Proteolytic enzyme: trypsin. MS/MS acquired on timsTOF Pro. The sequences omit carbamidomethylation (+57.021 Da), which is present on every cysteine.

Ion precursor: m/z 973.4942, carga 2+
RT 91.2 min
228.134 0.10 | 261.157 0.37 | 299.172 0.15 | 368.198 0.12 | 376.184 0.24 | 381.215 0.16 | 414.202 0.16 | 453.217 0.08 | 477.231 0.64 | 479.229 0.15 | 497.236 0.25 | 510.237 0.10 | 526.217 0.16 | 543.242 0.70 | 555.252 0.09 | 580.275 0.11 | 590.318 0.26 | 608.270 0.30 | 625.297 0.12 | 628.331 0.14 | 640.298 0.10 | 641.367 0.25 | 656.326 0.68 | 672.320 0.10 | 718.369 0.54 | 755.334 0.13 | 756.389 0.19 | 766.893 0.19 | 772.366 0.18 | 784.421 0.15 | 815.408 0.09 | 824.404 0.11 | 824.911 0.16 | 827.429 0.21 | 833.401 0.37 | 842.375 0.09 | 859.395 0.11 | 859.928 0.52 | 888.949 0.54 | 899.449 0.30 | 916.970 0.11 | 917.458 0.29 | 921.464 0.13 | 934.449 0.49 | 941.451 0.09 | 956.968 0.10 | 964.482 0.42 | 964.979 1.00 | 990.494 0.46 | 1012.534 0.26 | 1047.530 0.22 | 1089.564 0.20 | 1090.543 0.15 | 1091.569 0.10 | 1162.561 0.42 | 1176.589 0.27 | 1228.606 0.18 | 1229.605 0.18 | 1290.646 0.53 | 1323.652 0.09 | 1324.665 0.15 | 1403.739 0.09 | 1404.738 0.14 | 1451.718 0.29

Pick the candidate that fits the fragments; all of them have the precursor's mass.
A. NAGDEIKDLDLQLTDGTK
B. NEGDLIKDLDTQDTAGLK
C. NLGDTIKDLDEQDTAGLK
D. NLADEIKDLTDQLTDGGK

D, which is NLADEIKDLTDQLTDGGK. Matched b and y ions stand at 1 for A, 1 for B, 3 for C and 23 for D.

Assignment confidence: 0.99
Peak annotations: {"y_3": 261.157, "y_4": 376.184, "y_5": 477.231, "y_6": 590.318, "y_7": 718.369, "y_8": 833.401, "y_9": 934.449, "y_10": 1047.530, "y_11": 1162.561, "y_12": 1290.646, "y_13": 1403.739, "y_14 2+": 766.893, "y_15 2+": 824.404, "y_16 2+": 859.928, "b_2": 228.134, "b_3": 299.172, "b_4": 414.202, "b_5": 543.242, "b_6": 656.326, "b_7": 784.421, "b_8": 899.449, "b_9": 1012.534, "b_11": 1228.606, "y_15-H2O 2+": 815.408, "b_5-NH3": 526.217, "a_6": 628.331, "parent-H2O 2+": 964.482, "parent-NH3 2+": 964.979, "y_15 2+ isotope": 824.911, "b_11 isotope": 1229.605, "y_13 isotope": 1404.738}
Another precursor seems to contribute: NGPVEGAFSVYADFLAYK (2+, m/z 974.48): y_3 381.215, b_5 497.236, b_7 625.297, y_5 641.367, y_6 756.389, b_8 772.366, y_7 827.429, b_9 859.395, y_8 990.494, y_9 1089.564, y_10 1176.589, y_13 1451.718